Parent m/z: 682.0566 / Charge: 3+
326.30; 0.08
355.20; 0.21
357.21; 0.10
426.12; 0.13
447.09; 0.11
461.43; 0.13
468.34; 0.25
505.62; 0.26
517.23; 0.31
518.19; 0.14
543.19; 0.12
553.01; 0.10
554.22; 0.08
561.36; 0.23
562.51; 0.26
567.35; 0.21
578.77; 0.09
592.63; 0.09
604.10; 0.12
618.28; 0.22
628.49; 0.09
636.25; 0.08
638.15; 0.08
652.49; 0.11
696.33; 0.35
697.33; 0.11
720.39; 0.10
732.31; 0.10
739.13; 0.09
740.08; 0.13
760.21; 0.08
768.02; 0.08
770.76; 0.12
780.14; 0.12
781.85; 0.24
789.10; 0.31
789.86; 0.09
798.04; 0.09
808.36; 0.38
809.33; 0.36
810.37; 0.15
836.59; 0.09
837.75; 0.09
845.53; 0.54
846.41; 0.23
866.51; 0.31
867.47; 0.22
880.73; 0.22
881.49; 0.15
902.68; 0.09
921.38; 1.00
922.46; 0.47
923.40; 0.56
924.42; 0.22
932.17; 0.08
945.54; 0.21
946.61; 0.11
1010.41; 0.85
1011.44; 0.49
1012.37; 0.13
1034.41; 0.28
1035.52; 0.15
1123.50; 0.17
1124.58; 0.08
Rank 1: K[Label:13C(6)15N(2)]LELSDNIISGGLEVLAEK[Label:13C(6)15N(2)] - almost certain
PTMs: a heavy SILAC label on K1 and a heavy SILAC label on K19
Elemental formula: C77[13C]12H154N18[15N]4O31
Monoisotopic mass: 2043.1434 Da
Explained intensity: 65%
Cleavages seen: 10 of 18
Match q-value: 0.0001
Protein: Acidic leucine-rich nuclear phosphoprotein 32 family member E (ANP32E, Q9BTT0)
Order not shown by the fragments: K1-N7, A17-K19
Fragment matches: y3 = 355.20, b8^2 = 461.43, y4 = 468.34, y10^2 = 505.62, b10^2 or b5-18 = 561.36, y11^2 = 562.51, y5 = 567.35, b12^2 = 618.28, y6 = 696.33, y6 M+1 = 697.33, y15-18^2 = 768.02, b15^2 = 789.10, b7 = 808.36, b16-18^2 = 836.59, b16^2 = 845.53, y8 = 866.51, y8 M+1 = 867.47, b8 = 921.38, b8 M+1 = 922.46, y9 = 923.40, y9 M+1 = 924.42, b18^2 or y18-18^2 = 945.54, y10 = 1010.41, y10 M+1 = 1011.44, b9 = 1034.41, b9 M+1 = 1035.52, y11 = 1123.50, y11 M+1 = 1124.58

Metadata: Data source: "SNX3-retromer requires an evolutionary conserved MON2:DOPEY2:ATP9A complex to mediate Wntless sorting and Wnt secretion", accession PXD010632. The sample under study is from Homo sapiens. The sample: strain: RPE-1; material: cell lysate; extract: GFP nanotrap immunoprecipitation; silac channels: GFP (light), GFP-SNX3 (medium), GFP-SNX12 (heavy). Enzymatic digestion was performed using trypsin. Note that the data were acquired on LTQ Orbitrap Velos with CID fragmentation. Fragment masses are of low resolution, good to about 0.5 m/z.